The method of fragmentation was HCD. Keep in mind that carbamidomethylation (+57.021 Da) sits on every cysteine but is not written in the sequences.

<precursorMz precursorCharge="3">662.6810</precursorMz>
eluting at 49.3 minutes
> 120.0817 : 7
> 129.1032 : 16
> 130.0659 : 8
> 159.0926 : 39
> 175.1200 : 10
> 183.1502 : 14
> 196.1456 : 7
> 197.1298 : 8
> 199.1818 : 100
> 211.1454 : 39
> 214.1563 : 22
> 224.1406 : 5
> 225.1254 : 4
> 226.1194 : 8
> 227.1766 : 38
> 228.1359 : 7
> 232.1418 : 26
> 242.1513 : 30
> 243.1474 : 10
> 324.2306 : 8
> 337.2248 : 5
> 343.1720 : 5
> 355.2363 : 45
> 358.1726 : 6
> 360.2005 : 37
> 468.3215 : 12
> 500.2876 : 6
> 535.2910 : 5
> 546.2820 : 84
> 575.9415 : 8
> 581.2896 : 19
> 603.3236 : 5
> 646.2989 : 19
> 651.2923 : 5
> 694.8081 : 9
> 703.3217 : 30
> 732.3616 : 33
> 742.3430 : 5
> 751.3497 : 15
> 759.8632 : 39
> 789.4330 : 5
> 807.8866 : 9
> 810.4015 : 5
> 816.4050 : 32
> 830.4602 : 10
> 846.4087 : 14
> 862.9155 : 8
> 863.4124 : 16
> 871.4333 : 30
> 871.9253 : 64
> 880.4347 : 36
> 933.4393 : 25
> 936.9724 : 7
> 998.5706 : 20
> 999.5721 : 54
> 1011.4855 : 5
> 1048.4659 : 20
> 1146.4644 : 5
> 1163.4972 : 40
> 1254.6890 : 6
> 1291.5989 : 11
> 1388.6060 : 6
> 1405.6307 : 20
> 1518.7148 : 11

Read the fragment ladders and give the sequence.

Since the precursor at m/z 662.6810 has charge 3+, its neutral mass is 1985.021 Da.

Reading the y ions from the C-terminus, with water plus a proton (19.018) as the start:
y1 175.1200: +156.1022 = R
y2 232.1418: +57.0218 = G
y3 360.2005: +128.0587 = Q
y4 546.2820: +186.0815 = W
y5 732.3616: +186.0796 = W
y6 846.4087: +114.0471 = N
y7 933.4393: +87.0306 = S
y8 1048.4659: +115.0266 = D
y9 1163.4972: +115.0313 = D
y10 1291.5989: +128.1017 = K
y11 1405.6307: +114.0318 = N
y12 1518.7148: +113.0841 = L/I
The last y ion falls 467.31 short of MH+, which corresponds to a stretch that the mass alone does not identify

The b series is read from the N-terminus and starts from a proton (1.007):
b2 227.1766: +226.1693 = maybe L/I + L/I
b3 355.2363: +128.0597 = Q
b4 468.3215: +113.0852 = L/I

That gives <gap 226.1693>QLLNKDDSNWWQGR; these steps do not settle the rest. L is written for L/I.

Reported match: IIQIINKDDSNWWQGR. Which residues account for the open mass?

226.1693 = II (calculated 226.168)
Total: 1985.012 Da calculated, 1985.021 Da from the precursor.

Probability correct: 0.99
Annotated peaks: 159.0926: immonium W | 175.1200: y1 | 199.1818: a2 | 214.1563: int IQ-CO | 227.1766: b2 | 228.1359: int IN | 232.1418: y2 | 242.1513: int IQ | 243.1474: int NK | 337.2248: b3-H2O | 343.1720: y3-NH3 | 355.2363: b3 | 358.1726: y5-NH3 2+ | 360.2005: y3 | 468.3215: b4 | 546.2820: y4 | 646.2989: y10 2+ | 694.8081: y11-NH3 2+ | 703.3217: y11 2+ | 732.3616: y5 | 751.3497: y12-NH3 2+ | 759.8632: y12 2+ | 807.8866: y13-NH3 2+ | 816.4050: y13 2+ | 846.4087: y6 | 871.4333: y14-H2O 2+ | 871.9253: y14-NH3 2+ | 880.4347: y14 2+ | 933.4393: y7 | 936.9724: y15 2+ | 1048.4659: y8 | 1146.4644: y9-NH3 | 1163.4972: y9 | 1291.5989: y10 | 1388.6060: y11-NH3 | 1405.6307: y11 | 1518.7148: y12